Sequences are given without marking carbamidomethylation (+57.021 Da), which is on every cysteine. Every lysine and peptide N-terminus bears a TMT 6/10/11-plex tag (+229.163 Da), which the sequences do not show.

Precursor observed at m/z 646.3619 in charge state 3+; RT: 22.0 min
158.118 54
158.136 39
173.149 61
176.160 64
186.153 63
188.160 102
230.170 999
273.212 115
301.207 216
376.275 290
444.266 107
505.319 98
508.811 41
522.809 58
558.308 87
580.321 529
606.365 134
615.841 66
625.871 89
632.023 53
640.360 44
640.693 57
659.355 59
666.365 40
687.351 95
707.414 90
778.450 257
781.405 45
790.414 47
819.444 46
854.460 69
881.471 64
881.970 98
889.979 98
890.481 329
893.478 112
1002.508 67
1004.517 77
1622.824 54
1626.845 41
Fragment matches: 230.17 = whole tag | 580.32 = b6^2 | 376.28 = y1 | 778.45 = y5 | 301.21 = b1 | 606.37 = y3 | 273.21 = a1 | 893.48 = y6 | 444.27 = b2 | 505.32 = y2 | 687.35 = b4 | 707.41 = y4 | 625.87 = y7^2 | 558.31 = b3 | 615.84 = b7^2 | 659.36 = a4 | 522.81 = b5^2 | 640.69 = prec-NH3^3 | 781.41 = b10^2 | 640.36 = prec-H2O^3 | 666.37 = b8^2
Leading candidate: AE(me)NEKDATTEK 0.90
Elemental formula: C74[13C]12H144N17[15N]3O29 | Theoretical neutral mass: 1936.0722 Da | Precursor mass error: -4.3 ppm | Explained intensity: 71% | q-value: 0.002 | Precursor neutral mass: 1936.064 Da | Residues the ladder does not order: none

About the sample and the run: This sample is of Mus musculus origin. Recorded for this sample: strain: C57BL/6 background; material: tibialis anterior muscle; health: mixed: healthy and Duchenne muscular dystrophy models; multiplexed genotypes: wild type, mdx, mdx52 (3 mice each); fraction: IEF fraction 65. Enzymatic digestion was performed using trypsin. Setup: Q Exactive, HCD.